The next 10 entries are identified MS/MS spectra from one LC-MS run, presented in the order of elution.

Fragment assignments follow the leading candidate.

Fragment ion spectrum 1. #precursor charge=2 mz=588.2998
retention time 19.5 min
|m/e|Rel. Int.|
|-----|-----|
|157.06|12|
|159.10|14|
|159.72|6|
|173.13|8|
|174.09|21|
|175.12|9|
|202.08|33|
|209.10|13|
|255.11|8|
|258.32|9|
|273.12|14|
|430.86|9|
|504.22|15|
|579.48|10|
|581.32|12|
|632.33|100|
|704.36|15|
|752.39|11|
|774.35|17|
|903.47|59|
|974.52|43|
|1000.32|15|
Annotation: 632.33 (y6+) | 903.47 (y9+ +GTL) | 974.52 (y10+ +A) | 202.08 (b2+ +NS) | 273.12 (b3+ +A) | 255.11 (b3-H2O+) | 174.09 (a2+)
Sequences that fit: {"NSAGTLPSSVDK": "probable, 90%"}
Matched intensity: 61%; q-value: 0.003; Stretches of unproven order: N1-S2, G4-L6, P7-K12

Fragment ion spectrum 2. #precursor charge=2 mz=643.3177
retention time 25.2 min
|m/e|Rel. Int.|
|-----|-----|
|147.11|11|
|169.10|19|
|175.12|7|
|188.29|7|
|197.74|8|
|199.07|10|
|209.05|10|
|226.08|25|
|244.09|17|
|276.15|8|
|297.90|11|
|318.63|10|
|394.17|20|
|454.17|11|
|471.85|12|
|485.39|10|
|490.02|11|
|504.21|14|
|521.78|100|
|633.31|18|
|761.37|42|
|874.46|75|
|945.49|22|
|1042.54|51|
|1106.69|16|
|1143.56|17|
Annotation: 147.11 (y1+ +K) | 276.15 (y2+ +E) | 633.31 (y5+ +DEI) | 761.37 (y6+ +Q) | 874.46 (y7+ +L) | 945.49 (y8+ +A) | 1042.54 (y9+ +P) | 521.78 (y9++) | 244.09 (b2+ +EN) | 226.08 (b2-H2O+) | 394.17 (b4-H2O+) | 169.10 (internal PA)
Sequences that fit: {"ENPALQDEIEK": "confident, 99%"}
Matched intensity: 73%; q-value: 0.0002; Stretches of unproven order: E1-N2, D7-I9

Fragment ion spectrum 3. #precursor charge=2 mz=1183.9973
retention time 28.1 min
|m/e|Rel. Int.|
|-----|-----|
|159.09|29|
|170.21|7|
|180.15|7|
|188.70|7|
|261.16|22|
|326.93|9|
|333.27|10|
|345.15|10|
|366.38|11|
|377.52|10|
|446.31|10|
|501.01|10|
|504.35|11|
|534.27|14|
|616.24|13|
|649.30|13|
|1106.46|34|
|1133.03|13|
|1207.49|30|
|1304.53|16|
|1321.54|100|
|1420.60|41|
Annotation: 261.16 (y2+ +NK) | 534.27 (y4+ +SW) | 649.30 (y5+ +D) | 1106.46 (y9+) | 1207.49 (y10+ +T) | 1321.54 (y11+ +N) | 1420.60 (y12+ +V) | 345.15 (b3+ +SAW) | 1304.53 (y11-NH3+) | 159.09 (immonium W)
Sequences that fit: {"SAWGTSNDQVNTDNNNDSWNK": "probable, 90%"}
Matched intensity: 73%; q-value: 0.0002; Stretches of unproven order: S1-W3, G4-Q9, D13-N16, S18-W19, N20-K21

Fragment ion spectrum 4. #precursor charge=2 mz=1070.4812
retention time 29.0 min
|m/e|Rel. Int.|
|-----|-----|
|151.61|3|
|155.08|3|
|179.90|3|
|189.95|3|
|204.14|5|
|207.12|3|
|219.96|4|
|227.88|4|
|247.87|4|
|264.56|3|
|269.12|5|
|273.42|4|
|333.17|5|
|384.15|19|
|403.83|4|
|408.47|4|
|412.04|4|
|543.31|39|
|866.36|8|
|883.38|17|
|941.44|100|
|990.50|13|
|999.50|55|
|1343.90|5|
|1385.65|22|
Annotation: 204.14 (y2+ +GK) | 333.17 (y3+ +E) | 543.31 (y5+ +PI) | 999.50 (y9+) | 1385.65 (y12+ +EQE) | 941.44 (y17++) | 866.36 (b8-H2O+) | 155.08 (internal PG) | 269.12 (internal PGN) | 384.15 (internal PGND)
Sequences that fit: {"EEPGNDLEQEPETEPIEGK": "probable, 90%"}
Matched intensity: 77%; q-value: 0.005; Stretches of unproven order: P3-L7, E8-E10, P11-E14, P15-I16, G18-K19

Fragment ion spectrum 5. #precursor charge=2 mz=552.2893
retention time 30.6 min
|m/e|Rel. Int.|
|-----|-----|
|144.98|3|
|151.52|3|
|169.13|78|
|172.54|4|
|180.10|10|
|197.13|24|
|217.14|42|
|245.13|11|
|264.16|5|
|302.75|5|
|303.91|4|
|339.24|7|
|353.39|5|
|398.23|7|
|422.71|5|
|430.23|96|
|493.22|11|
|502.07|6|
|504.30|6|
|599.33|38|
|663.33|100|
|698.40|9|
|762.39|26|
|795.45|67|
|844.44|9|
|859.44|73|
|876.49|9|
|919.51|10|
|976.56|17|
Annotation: 493.22 (y4+) | 663.33 (y6+ +GI) | 762.39 (y7+ +V) | 859.44 (y8+ +P) | 430.23 (y8++) | 245.13 (b2+ +IM) | 599.33 (y6-CH4SO+) | 698.40 (y7-CH4SO+) | 795.45 (y8-CH4SO+) | 398.23 (y8-CH4SO++) | 217.14 (a2+) | 169.13 (internal PV-CO) | 197.13 (internal PV)
Sequences that fit: {"IMPVGINM(+15.99)GR": "probable, 90%"}
Matched intensity: 84%; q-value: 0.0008; Species: Arabidopsis thaliana; Stretches of unproven order: I1-M2, G5-I6, N7-R10

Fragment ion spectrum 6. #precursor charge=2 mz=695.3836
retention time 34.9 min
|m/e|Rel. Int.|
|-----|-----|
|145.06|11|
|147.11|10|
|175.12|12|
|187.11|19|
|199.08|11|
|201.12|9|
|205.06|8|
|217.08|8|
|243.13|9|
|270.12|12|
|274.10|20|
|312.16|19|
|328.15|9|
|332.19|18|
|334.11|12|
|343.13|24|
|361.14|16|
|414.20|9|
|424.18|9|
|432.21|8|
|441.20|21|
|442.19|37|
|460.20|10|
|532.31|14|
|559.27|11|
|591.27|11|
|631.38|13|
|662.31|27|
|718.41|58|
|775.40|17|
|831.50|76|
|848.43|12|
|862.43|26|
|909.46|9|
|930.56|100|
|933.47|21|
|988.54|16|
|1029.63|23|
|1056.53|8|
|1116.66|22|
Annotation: 147.11 (y1+ +K) | 332.19 (y4+ +GGA) | 532.31 (y6+ +TV) | 631.38 (y7+ +V) | 718.41 (y8+ +S) | 831.50 (y9+ +L) | 930.56 (y10+ +V) | 1029.63 (y11+ +V) | 1116.66 (y12+ +S) | 145.06 (b2+ +SG) | 274.10 (b3+ +E) | 361.14 (b4+ +S) | 460.20 (b5+ +V) | 559.27 (b6+ +V) | 201.12 (y2-NH3+) | 343.13 (b4-H2O+) | 442.19 (b5-H2O+) | 432.21 (a5+) | 187.11 (internal SV) | 217.08 (internal ES)
Sequences that fit: {"SGESVVLSVTVGGAK": "confident, 99%"}
Matched intensity: 64%; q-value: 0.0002; Stretches of unproven order: S1-G2, T10-V11, G12-A14

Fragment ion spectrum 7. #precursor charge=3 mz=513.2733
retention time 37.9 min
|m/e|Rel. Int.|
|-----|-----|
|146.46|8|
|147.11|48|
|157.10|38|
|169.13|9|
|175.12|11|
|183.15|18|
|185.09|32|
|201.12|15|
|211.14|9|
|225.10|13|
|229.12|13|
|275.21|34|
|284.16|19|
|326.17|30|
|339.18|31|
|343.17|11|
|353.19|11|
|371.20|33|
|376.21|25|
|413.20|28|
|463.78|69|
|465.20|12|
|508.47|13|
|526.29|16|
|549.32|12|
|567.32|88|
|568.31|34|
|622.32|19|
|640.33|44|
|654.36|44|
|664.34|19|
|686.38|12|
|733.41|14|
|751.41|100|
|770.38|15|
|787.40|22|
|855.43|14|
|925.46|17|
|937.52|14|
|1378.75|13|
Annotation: 147.11 (y1+ +K) | 371.20 (y3+ +HS) | 567.32 (y5+ +PV) | 284.16 (y5++) | 654.36 (y6+ +S) | 751.41 (y7+ +P) | 376.21 (y7++) | 185.09 (b2+ +SP) | 413.20 (b4+ +LD) | 526.29 (b5+ +L) | 640.33 (b6+ +N) | 787.40 (b7+ +F) | 353.19 (y3-H2O+) | 622.32 (b6-H2O+) | 157.10 (a2+) | 183.15 (internal PL-CO) | 201.12 (internal LD-CO) | 211.14 (internal PL) | 225.10 (internal HS) | 229.12 (internal LD) | 326.17 (internal PLD)
Sequences that fit: {"SPLDLNFPSPVHSK": "confident, 98%"}
Matched intensity: 65%; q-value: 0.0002; Stretches of unproven order: S1-P2, L3-D4, P10-V11, H12-S13

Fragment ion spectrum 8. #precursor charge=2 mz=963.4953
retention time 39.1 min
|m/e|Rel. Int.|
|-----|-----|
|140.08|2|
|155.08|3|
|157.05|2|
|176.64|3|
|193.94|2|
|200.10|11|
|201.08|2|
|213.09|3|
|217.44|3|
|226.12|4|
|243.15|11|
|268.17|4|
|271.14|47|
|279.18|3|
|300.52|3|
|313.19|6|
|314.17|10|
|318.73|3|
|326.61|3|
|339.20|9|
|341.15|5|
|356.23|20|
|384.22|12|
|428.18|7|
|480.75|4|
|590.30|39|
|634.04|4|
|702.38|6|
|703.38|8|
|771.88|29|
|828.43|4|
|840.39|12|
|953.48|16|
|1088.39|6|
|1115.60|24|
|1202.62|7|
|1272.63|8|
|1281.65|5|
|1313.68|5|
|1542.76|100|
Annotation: 590.30 (y5+) | 703.38 (y6+ +I) | 1115.60 (y10+) | 1202.62 (y11+ +S) | 1542.76 (y14+ +PDQ) | 771.88 (y14++) | 828.43 (y15++ +I) | 200.10 (b3+ +AGA) | 271.14 (b4+ +A) | 384.22 (b5+ +I) | 243.15 (a4+) | 356.23 (a5+) | 213.09 (internal PD) | 313.19 (internal GAAI) | 428.18 (internal PDQS)
Sequences that fit: {"AGAAIPDQSPAMIIPSQMK": "probable, 90%"}
Matched intensity: 72%; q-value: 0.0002; Stretches of unproven order: A1-A3, P6-Q8, P10-I13, P15-K19

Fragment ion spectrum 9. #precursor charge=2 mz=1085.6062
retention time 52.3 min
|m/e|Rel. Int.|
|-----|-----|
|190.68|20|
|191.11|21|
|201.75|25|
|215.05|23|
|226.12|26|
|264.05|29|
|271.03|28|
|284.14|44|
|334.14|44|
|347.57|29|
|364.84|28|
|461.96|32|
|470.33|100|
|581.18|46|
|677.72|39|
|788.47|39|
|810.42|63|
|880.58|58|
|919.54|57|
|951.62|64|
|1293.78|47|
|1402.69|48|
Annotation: 470.33 (y4+) | 880.58 (y8+) | 951.62 (y9+ +A) | 1293.78 (y12+ +DQV) | 334.14 (b3+ +EGF) | 788.47 (y14-NH3++)
Sequences that fit: {"EGFFPWIDQVAPTLVPLLK": "probable, 90%"}
Matched intensity: 39%; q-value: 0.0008; Stretches of unproven order: E1-F3, F4-I7, D8-V10, P12-V15, P16-K19

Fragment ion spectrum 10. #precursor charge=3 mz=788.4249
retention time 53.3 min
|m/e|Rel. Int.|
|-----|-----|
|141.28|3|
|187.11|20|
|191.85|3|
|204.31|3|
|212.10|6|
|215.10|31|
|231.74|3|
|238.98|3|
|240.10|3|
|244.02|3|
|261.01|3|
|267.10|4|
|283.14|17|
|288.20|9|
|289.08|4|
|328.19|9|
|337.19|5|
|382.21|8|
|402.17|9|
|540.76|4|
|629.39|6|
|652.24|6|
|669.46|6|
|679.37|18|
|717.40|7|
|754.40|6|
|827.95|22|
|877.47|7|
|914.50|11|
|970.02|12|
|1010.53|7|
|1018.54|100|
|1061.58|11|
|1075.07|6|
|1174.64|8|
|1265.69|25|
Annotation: 288.20 (y2+ +LR) | 629.39 (y5+ +VLE) | 1265.69 (y11+) | 754.40 (y13++ +EI) | 827.95 (y14++ +F) | 877.47 (y15++ +V) | 970.02 (y17++ +NA) | 1018.54 (y18++ +P) | 679.37 (y18+++) | 1075.07 (y19++ +I) | 215.10 (b2+ +DV) | 328.19 (b3+ +I) | 187.11 (a2+) | 212.10 (internal PN) | 283.14 (internal PNA) | 382.21 (internal PNAV)
Sequences that fit: {"DVIPNAVFEIGHDVIDVLELR": "probable, 90%"}
Matched intensity: 74%; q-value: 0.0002; Stretches of unproven order: D1-V2, N5-A6, E9-I10, G11-D16, V17-E19, L20-R21

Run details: The sample derives from Arabidopsis thaliana. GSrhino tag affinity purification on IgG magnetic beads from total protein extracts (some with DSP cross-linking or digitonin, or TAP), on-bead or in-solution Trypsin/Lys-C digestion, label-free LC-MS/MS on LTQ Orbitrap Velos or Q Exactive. Digested with trypsin.